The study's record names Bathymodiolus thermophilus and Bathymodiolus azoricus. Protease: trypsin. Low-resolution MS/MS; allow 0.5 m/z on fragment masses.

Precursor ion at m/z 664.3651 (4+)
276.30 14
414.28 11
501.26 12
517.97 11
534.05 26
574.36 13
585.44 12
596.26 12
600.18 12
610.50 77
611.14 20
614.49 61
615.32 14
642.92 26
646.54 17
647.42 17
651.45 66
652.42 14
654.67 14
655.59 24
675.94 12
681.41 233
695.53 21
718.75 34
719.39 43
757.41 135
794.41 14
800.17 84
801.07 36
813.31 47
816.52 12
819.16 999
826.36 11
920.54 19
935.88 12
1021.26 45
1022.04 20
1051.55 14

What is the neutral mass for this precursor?
2653.431 Da, i.e. (m/z − 1.00728) × 4.

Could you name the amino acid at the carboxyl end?
K = lysine.

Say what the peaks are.
695.53 -> y12++, 610.50 -> y16+++, 1021.26 -> y18++, 757.41 -> y20+++, 800.17 -> y21+++, 819.16 -> y22+++, 614.49 -> b6, 615.32 -> b6 iso1

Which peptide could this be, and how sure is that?
SLGQDIPDTKPILEINPTHPLVEK, probability 0.99

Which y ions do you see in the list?
y12, y16, y18, y20, y21 and y22.

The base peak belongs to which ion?
The annotation at m/z 819.16 is y22+++, which stands for the last 22 residues (GQDIPDTKPILEINPTHPLVEK), charge 3+.